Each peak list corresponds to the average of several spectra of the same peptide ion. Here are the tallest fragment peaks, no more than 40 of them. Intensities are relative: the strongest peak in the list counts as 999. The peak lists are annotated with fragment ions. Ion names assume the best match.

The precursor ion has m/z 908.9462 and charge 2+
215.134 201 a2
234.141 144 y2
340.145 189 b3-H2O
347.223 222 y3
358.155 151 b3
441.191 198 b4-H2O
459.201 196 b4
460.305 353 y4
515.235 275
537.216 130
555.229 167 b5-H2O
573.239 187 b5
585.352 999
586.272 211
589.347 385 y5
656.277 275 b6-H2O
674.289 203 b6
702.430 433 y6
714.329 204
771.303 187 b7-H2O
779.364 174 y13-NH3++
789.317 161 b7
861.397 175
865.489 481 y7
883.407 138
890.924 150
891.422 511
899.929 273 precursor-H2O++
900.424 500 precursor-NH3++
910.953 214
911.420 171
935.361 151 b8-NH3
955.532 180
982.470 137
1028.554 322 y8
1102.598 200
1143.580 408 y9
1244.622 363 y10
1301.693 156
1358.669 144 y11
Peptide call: ELDTNTDYYLELLSK, secure
Modified residues: none; Molecular formula: C81H125N17O30; Theoretical neutral mass: 1815.8778 Da; Matched intensity: 63%; Backbone bonds with an ion: 11 of 14; Stretches of unproven order: E1-D3, S14-K15

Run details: This sample is of Zea mays origin. Fragmentation technique: CID.